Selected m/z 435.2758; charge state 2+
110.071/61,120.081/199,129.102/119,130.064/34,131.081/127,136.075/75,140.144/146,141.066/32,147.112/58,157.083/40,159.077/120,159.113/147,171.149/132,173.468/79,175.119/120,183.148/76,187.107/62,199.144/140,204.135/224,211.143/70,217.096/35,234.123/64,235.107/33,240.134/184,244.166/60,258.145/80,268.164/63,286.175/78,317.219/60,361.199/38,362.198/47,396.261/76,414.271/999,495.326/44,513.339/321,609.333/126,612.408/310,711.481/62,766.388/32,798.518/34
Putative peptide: ASVVVPLGK
Estimated probability: 0.99
PTMs: none | Intensity explained: 71% | Cleavages seen: 8 of 8 | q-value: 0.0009 | Observed mass: 868.537 Da | Termini: one end was not made by the enzyme
Peak labels: y1-H2O+ 129.102 | a2+ 131.081 | b2-H2O+ 141.066 | y1+ 147.112 | b2+ 159.077 | int. VV-CO 171.149 | int. PL-CO 183.148 | y2-NH3+ 187.107 | int. VV 199.144 | y2+ 204.135 | int. PL 211.143 | b3-H2O+ 240.134 | b3+ 258.145 | int. PLG 268.164 | int. SVV 286.175 | y3+ 317.219 | y4-H2O+ 396.261 | y4+ 414.271 | y5+ 513.339 | y6+ 612.408 | y7+ 711.481 | y8+ 798.518

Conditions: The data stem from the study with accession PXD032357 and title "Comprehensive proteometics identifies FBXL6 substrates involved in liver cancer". Sample source (organism): Mus musculus. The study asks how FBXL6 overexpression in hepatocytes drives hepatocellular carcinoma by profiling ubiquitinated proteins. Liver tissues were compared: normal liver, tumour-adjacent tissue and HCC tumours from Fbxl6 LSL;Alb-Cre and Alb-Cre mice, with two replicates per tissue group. Conditions of this sample: material: liver tissue; health: hepatocellular carcinoma. Peptides were produced with trypsin as the protease. Which instrument and fragmentation? Orbitrap Fusion and HCD.